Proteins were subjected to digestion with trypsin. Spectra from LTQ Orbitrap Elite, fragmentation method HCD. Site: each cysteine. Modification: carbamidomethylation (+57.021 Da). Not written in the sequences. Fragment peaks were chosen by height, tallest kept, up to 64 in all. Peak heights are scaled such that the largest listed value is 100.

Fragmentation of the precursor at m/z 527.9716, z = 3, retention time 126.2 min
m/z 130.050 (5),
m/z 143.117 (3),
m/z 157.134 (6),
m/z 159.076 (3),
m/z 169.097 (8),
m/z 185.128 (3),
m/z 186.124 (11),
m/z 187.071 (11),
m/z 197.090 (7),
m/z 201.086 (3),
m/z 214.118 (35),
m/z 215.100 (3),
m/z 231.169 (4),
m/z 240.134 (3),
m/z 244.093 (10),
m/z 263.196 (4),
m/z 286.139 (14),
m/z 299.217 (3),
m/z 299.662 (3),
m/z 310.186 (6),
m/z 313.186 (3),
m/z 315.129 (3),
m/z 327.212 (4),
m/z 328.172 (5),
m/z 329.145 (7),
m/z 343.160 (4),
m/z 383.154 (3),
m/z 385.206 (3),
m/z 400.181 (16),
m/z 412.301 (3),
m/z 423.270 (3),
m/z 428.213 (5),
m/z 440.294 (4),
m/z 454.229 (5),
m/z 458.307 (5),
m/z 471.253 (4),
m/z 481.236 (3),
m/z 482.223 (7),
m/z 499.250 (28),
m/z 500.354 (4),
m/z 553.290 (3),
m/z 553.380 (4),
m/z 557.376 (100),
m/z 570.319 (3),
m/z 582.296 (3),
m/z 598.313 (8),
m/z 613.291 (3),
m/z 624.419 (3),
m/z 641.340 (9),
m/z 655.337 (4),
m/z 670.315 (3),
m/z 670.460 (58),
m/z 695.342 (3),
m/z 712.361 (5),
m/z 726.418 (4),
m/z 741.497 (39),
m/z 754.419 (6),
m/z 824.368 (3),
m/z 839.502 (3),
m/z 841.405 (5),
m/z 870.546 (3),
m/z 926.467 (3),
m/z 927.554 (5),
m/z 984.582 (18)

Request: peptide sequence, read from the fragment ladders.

Converting the precursor at m/z 527.9716 (3+) to neutral mass gives 1580.893 Da.

The y series is read from the C-terminus and starts from water plus a proton (19.018):
y2 231.169: +212.151 = a gap that could be L/I + V
y4 500.354: +269.185 = a gap that could be L/I + R
y5 557.376: +57.022 = G
y6 670.460: +113.084 = L/I
y7 741.497: +71.037 = A
y8 870.546: +129.049 = E
y9 927.554: +57.008 = G
y10 984.582: +57.028 = G
From the last y ion up to MH+: 597.32 = a gap that this step does not resolve

b ladder, starting at 1.007 for a proton, read from the N-terminus:
b2 214.118: +213.111 = a gap that could be G + R, or N + V
b3 313.186: +99.068 = V
b4 428.213: +115.027 = D
b5 499.250: +71.037 = A
b6 598.313: +99.063 = V
b7 655.337: +57.024 = G
b8 712.361: +57.024 = G
b9 841.405: +129.044 = E

That gives [213.111]VDAVGGEALG[269.185][212.151]; these steps do not settle the rest. L is written for L/I.

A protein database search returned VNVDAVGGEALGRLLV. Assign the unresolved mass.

213.111 Da is VN, whose residues add up to 213.111.
269.185 Da is RL, whose residues add up to 269.185.
212.151 Da is LV, whose residues add up to 212.152.
Total: 1580.889 Da calculated, 1580.893 Da from the precursor.

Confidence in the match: high
Peak labels:
157.134,AL-CO internal
159.076,DA-CO internal
185.128,AL internal
186.124,a2
187.071,DA internal
197.090,b2-NH3
201.086,EA internal
214.118,b2
215.100,VD internal
231.169,y2
244.093,GGE internal
286.139,VDA internal
313.186,b3
315.129,GGEA internal
327.212,LGR internal
329.145,NVD internal
343.160,DAVG internal
385.206,VDAV internal
400.181,NVDA internal
428.213,b4
440.294,LGRL internal
471.253,a5
481.236,b5-H2O
482.223,b5-NH3
499.250,b5
500.354,y4
557.376,y5
570.319,a6
598.313,b6
655.337,b7
670.460,y6
712.361,b8
741.497,y7
824.368,b9-NH3
841.405,b9
870.546,y8
927.554,y9
984.582,y10